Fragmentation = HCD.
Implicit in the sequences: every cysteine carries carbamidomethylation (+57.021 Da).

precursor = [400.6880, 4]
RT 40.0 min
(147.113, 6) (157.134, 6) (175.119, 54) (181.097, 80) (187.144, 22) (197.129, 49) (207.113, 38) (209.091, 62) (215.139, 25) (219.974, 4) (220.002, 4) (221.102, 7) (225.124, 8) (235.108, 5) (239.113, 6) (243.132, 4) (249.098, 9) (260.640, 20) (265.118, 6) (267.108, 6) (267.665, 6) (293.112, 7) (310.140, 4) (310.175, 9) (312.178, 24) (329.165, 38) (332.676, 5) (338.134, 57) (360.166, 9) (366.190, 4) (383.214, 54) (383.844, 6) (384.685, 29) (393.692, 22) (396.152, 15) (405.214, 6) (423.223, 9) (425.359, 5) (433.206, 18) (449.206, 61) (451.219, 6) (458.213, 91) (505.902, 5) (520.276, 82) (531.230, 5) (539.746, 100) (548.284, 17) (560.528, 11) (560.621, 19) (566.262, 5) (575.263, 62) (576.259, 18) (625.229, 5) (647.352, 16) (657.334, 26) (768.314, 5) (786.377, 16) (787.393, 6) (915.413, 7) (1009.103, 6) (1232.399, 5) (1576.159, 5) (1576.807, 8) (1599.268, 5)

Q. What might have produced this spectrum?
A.
* [Gln->pyro-Glu]-QPELAYEEHHAHR	0.99

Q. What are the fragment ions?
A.
- 175.119: y1
- 312.178: y2
- 383.214: y3
- 520.276: y4
- 260.640: y4++
- 657.334: y5
- 786.377: y6
- 393.692: y6++
- 915.413: y7
- 458.213: y7++
- 539.746: y8++
- 360.166: y8+++
- 575.263: y9++
- 383.844: y9+++
- 209.091: b2
- 338.134: b3
- 451.219: b4
- 366.190: y3-NH3
- 384.685: y6-H2O++
- 449.206: y7-H2O++
- 531.230: y8-NH3++
- 566.262: y9-H2O++
- 433.206: b4-H2O
- 181.097: a2
- 310.140: a3
- 423.223: a4
- 207.113: int(AY-CO)
- 215.139: int(EL-CO)
- 225.124: int(EL-H2O)
- 235.108: int(AY)
- 239.113: int(EH-CO)
- 243.132: int(EL)
- 249.098: int(EH-H2O)
- 265.118: int(YE-CO)
- 267.108: int(EH)
- 293.112: int(YE)
- 396.152: int(EEH)

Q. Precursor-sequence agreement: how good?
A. The m/z calculates to 400.6879, so the error is +0.2 ppm.

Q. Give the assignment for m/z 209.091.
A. What appears at m/z 209.091 is b2, namely the first 2 residues (QP), charge 1+.